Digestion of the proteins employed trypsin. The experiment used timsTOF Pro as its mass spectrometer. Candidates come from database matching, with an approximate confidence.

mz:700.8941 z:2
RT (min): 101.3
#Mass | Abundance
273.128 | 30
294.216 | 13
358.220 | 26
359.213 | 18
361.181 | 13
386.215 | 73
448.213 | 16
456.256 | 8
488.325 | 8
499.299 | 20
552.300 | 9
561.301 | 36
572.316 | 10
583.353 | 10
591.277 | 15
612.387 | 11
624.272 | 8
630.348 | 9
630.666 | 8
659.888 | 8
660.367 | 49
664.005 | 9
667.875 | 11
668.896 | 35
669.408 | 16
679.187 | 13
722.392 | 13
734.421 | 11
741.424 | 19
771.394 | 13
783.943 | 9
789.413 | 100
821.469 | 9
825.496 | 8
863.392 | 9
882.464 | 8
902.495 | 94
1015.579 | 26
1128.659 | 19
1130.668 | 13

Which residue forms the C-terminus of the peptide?
It is arginine (R).

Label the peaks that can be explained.
361.18: y3 | 448.21: y4 | 561.30: y5 | 660.37: y6 | 789.41: y7 | 902.50: y8 | 1015.58: y9 | 1128.66: y10 | 630.35: y11²⁺ | 273.13: b2 | 386.22: b3 | 499.30: b4 | 612.39: b5 | 741.42: b6 | 771.39: y7-H2O | 358.22: a3

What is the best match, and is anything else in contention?
[Formyl]-LMLLLEVISGER - very likely